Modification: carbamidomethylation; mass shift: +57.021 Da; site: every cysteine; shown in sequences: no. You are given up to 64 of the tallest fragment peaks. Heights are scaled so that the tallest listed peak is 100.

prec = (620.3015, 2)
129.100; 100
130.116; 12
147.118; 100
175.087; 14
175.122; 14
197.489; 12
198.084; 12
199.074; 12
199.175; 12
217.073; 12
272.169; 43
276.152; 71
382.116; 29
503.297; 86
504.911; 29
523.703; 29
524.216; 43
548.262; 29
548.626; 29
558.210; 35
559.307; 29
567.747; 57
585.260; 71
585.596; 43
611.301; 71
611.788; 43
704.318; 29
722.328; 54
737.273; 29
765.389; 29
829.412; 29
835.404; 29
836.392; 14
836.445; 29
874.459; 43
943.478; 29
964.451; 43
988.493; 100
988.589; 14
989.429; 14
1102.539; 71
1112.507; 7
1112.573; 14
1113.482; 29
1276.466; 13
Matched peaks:
988.493	y8
276.152	y2
611.301	precursor-18^2+
1102.539	y9
722.328	b6
611.788	precursor-17^2+
874.459	y7
964.451	b8
704.318	b6-18
835.404	b7
Candidate: HNNLQDLEEK
ID confidence: very high, 99%
Mods: none | Calculated mass: 1238.5891 Da | Share of listed intensity explained: 34% | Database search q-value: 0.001 | Neutral mass: 1238.588 Da | Order not shown by the fragments: L4-D6, E9-K10

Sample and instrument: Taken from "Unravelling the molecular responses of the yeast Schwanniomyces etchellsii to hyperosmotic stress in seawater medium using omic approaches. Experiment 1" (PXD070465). The proteins were cleaved with trypsin. For these measurements the instrument was TripleTOF 6600+.